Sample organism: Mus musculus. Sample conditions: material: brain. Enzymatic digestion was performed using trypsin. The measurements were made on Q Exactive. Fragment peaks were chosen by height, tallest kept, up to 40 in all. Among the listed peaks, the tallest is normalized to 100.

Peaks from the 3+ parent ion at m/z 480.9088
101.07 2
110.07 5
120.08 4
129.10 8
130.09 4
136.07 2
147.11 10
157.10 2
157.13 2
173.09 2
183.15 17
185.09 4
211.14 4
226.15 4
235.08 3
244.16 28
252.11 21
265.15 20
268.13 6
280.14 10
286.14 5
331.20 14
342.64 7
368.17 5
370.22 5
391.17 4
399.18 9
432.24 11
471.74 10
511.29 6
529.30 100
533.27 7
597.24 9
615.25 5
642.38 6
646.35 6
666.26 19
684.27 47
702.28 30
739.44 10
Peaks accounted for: y1 (147.11) | y2 (244.16) | y3 (331.20) | y4 (432.24) | y5 (529.30) | y5++ (265.15) | y6 (642.38) | y7 (739.44) | y7++ (370.22) | b2 (252.11) | b3 (399.18) | b5 (615.25) | b6 (702.28) | y1-H2O (129.10) | y1-NH3 (130.09) | y2-H2O (226.15) | y3-H2O++ (157.10) | y5-H2O (511.29) | b2-NH3 (235.08) | b5-H2O (597.24) | b6-H2O (684.27) | b6-H2O++ (342.64) | b7-H2O++ (391.17) | internal PL-CO (183.15) | internal SP (185.09) | internal PL (211.14) | internal PTS-H2O (268.13) | internal PTS (286.14) | H immonium (110.07) | F immonium (120.08)
Proposed peptides:
* NHFESSPLPTSPK 99%
PTMs: none
Formula: C64H97N17O21
Monoisotopic mass: 1439.7045 Da
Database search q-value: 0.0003
Protein: Potassium voltage-gated channel subfamily B member 1 (Kcnb1, Q03717)
Organism: Mus musculus
Neutral mass: 1439.705 Da